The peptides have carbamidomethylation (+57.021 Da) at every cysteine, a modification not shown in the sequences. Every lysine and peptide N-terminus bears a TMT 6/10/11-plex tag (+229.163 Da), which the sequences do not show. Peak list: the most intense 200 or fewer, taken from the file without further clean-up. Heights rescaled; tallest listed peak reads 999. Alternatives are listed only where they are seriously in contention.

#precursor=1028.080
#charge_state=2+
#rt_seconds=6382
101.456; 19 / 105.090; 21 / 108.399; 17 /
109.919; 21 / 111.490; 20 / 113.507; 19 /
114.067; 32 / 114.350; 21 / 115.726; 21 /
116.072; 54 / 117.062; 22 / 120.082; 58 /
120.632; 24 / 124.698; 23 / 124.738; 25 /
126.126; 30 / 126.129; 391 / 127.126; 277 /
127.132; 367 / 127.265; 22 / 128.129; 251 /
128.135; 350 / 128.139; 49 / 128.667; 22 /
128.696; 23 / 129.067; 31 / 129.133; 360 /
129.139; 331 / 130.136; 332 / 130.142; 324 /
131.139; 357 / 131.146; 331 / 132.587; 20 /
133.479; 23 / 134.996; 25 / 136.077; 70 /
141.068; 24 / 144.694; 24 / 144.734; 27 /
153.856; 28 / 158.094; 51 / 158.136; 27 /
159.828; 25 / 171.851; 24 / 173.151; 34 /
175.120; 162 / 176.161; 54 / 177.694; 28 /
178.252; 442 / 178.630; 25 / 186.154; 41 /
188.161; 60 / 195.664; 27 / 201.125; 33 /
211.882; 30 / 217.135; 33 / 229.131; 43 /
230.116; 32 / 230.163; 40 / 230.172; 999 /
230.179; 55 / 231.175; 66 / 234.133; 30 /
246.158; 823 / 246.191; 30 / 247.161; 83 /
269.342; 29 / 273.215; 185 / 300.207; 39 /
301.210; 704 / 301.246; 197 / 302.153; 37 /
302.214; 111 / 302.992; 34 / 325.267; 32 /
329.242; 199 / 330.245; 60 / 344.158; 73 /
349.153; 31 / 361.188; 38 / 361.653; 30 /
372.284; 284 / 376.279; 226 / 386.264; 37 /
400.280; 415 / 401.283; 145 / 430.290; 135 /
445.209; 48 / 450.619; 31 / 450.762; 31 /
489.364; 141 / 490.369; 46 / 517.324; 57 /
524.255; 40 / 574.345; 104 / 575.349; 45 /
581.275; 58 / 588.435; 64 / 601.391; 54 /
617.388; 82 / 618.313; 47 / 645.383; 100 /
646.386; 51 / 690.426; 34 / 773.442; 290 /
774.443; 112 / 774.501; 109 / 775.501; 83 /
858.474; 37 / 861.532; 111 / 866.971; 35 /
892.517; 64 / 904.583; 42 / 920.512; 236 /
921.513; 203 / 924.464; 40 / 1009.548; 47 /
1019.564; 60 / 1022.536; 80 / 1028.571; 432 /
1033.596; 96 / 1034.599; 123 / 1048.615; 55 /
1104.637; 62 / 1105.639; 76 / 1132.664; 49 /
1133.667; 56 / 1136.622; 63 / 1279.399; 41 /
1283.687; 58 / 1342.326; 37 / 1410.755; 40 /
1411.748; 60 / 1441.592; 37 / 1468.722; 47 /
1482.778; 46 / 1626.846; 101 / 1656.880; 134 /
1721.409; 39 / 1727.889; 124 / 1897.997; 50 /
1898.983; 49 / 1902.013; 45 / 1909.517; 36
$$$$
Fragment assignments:
immonium F 120.082
reporter 126.126
reporter 126.129
reporter 127.126
reporter 127.132
reporter 128.129
reporter 128.135
reporter 128.139
reporter 129.133
reporter 129.139
reporter 130.136
reporter 130.142
reporter 131.139
reporter 131.146
immonium Y 136.077
intact tag 230.172
intact tag M+1 231.175
a1+ 273.215
b1+ 301.210
int. PFG 302.153
b1+ M+1 302.214
a2+ 372.284
y1+ 376.279
b2+ 400.280
b2+ M+1 401.283
y2+ 489.364
y2+ M+1 490.369
y3+ 588.435
y5+ 774.501
y5+ M+1 775.501
y6+ 861.532
prec-NH3++ 1019.564
y8+ 1104.637
y8+ M+1 1105.639
y11+ 1411.748
ID: AVPFGSYGWSGEVIK
Reliability: firm
Close rivals: none found
Share of listed intensity explained: 51% | Protein's organism: Desulfitobacterium hafniense | Neutral mass: 2054.145 Da | Residues the ladder does not order: P3-F4, G5-Y7, G8-W9, G11-E12
Likely also present: VTSGAQFIVTQLGYDAR/2 at m/z 1028.07, with y1+ 175.120, y2+ 246.158, y3+ 361.188, b2+ 430.290, b3+ 517.324, y4+ 524.255, b4+ 574.345, y5+ 581.275, b5+ 645.383, b6+ 773.442, b7+ 920.512, y9+ 1022.536, b8+ 1033.596, b9+ 1132.664, y12+ 1410.755

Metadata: organism=Desulfitobacterium hafniense DCB-2. Conditions of this sample: strain: DCB-2; material: cells; extract: OFF-Gel peptide fraction; fraction: 05. Peptides were produced with trypsin as the protease. The measurements used Orbitrap Fusion Lumos as the mass spectrometer and HCD for fragmentation.